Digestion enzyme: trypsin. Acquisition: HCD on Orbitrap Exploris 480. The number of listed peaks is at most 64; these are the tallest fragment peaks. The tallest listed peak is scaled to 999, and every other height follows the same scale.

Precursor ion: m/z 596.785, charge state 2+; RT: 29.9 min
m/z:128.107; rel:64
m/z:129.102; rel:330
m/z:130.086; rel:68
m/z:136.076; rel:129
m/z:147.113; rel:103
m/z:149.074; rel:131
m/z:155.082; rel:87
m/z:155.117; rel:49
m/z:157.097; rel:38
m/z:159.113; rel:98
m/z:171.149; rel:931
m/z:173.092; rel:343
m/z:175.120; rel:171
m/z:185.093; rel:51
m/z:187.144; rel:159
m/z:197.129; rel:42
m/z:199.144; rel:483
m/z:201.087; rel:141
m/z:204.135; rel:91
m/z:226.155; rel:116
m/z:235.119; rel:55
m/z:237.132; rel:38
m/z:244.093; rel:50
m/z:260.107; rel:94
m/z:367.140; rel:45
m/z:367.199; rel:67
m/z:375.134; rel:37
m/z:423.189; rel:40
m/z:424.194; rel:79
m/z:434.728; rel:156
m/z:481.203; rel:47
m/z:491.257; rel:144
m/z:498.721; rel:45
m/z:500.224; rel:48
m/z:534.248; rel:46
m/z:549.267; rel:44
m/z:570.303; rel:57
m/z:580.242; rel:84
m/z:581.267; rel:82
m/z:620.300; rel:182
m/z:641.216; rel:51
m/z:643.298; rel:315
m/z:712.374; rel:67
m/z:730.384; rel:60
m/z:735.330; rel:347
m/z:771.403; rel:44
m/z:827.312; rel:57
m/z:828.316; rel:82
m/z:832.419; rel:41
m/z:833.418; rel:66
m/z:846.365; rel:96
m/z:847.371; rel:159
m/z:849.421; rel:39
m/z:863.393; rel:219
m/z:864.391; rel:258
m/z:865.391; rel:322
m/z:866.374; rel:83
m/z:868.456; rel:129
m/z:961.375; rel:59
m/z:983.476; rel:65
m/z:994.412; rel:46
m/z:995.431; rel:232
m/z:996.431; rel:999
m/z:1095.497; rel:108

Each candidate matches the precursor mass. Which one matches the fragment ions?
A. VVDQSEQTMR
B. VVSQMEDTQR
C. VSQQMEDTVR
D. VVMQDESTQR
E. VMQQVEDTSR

D, peptide VVMQDESTQR. b and y ions that find a matching peak: 3 for A, 3 for B, 1 for C, 7 for D and 1 for E.

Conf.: 0.99
Peak identities:
y1 +R	175.120
y4 +STQ	491.257
y5 +E	620.300
y6 +D	735.330
y7 +Q	863.393
y8 +M	994.412
b2 +VV	199.144
y7-NH3	846.365
y7-H2O 2+	423.189
a2	171.149
internal-MQD	375.134